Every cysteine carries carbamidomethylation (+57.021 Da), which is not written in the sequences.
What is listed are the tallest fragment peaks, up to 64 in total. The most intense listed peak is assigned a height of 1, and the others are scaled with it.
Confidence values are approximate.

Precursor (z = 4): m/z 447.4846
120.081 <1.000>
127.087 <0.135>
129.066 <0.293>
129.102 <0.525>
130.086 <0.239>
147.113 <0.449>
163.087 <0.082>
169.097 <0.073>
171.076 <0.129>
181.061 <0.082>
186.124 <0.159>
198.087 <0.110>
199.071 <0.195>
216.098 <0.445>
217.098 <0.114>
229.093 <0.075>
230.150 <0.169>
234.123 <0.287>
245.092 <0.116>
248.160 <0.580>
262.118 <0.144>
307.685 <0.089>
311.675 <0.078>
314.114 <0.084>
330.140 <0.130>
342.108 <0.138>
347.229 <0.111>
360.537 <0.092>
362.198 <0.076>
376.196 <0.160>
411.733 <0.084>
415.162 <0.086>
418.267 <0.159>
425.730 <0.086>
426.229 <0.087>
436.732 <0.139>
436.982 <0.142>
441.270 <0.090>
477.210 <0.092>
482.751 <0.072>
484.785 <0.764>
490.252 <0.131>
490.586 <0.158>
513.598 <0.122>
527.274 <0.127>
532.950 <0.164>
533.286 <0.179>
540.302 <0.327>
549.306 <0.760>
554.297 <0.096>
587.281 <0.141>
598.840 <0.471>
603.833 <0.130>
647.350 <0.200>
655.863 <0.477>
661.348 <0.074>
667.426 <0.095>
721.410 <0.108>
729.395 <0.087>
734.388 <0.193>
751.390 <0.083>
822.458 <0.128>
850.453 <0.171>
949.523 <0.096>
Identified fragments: 120.081 is imm F, 129.102 is y1-H2O, 130.086 is y1-NH3, 147.113 is y1, 198.087 is b2-H2O, 199.071 is b2-NH3, 216.098 is b2, 229.093 is internal NN, 230.150 is y2-H2O, 234.123 is internal NF-CO, 248.160 is y2, 262.118 is internal NF, 330.140 is b3, 347.229 is y3, 418.267 is y4, 441.270 is y8 2+, 477.210 is b4, 484.785 is y9 2+, 540.302 is y10-H2O 2+, 549.306 is y10 2+, 598.840 is y11 2+, 647.350 is y12-NH3 2+, 655.863 is y12 2+, 729.395 is y13 2+
Leading candidate: TNNFNVESLRGHAVTK (confident)
Modified residues: none
Formula: C76H123N25O25
Calculated monoisotopic mass: 1785.9122 Da
Mass error: -1.6 ppm
Bond coverage: 11 of 15
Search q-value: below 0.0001
Organism: Trichoplusia ni
Stretches of unproven order: T1-N2, L9-H12

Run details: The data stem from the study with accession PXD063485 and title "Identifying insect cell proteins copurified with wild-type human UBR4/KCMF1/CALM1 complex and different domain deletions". The sample material stems from Trichoplusia ni. Recorded for this sample: strain: High Five cells; material: purified recombinant human UBR4/KCMF1/CALM1 complex with copurified insect proteins; extract: HisTrap affinity and size-exclusion purification. The protein sample was treated with trypsin for digestion. Precursors were fragmented using HCD; instrument: Orbitrap Exploris 480.